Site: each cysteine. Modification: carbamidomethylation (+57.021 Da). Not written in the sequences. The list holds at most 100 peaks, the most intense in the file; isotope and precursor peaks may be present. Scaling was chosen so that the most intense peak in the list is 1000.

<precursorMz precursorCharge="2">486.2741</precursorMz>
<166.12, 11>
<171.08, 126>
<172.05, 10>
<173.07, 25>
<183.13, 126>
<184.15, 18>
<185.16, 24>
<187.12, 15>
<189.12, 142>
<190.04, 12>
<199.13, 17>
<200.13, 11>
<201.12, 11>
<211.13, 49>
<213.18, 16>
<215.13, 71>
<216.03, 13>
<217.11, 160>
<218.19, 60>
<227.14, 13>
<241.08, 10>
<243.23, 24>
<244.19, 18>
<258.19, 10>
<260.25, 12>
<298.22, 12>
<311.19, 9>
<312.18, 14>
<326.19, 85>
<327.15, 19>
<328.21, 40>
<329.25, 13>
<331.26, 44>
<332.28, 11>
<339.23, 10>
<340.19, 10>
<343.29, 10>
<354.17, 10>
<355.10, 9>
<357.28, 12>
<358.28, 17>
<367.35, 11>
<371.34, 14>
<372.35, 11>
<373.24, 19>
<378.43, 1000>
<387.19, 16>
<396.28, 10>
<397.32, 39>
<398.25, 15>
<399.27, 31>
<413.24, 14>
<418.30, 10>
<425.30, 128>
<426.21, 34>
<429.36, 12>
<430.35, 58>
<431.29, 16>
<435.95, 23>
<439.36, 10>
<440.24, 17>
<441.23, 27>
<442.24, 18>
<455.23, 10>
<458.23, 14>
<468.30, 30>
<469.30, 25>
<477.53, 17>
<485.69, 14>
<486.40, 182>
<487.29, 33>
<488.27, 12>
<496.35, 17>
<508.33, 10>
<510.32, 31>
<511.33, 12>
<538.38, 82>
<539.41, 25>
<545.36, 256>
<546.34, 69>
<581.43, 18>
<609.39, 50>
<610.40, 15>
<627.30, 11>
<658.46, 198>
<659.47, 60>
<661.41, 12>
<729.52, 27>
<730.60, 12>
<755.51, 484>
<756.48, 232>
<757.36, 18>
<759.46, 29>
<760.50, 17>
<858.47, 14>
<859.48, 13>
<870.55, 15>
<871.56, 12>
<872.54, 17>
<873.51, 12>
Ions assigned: 218.19 -> y2, 331.26 -> y3, 430.35 -> y4, 545.36 -> y5, 658.46 -> y6, 755.51 -> y7, 378.43 -> y7^2, 435.95 -> y8^2, 217.11 -> b2, 189.12 -> a2, 399.27 -> a4, 431.29 -> y4 iso1, 546.34 -> y5 iso1, 659.47 -> y6 iso1, 756.48 -> y7 iso1
ID: TDPIDVLAK, probability 99%
Mods: none
Elemental formula: C43H74N10O15
Precursor mass error: +0.1 ppm
Intensity explained: 57%
Backbone bonds with an ion: 7 of 8
Order taken from the database: A8-K9

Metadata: The sample: organism: enrichment culture (Acetobacterium wieringae and Comamonas sp.); material: cells; medium: H2/bicarbonate minimal medium; treatment: isoprene; time: 10 days. The proteins underwent trypsin digestion. MS2 spectra: HCD, acquired on Orbitrap Fusion Lumos. Expect fragment mass errors of up to 0.5 m/z.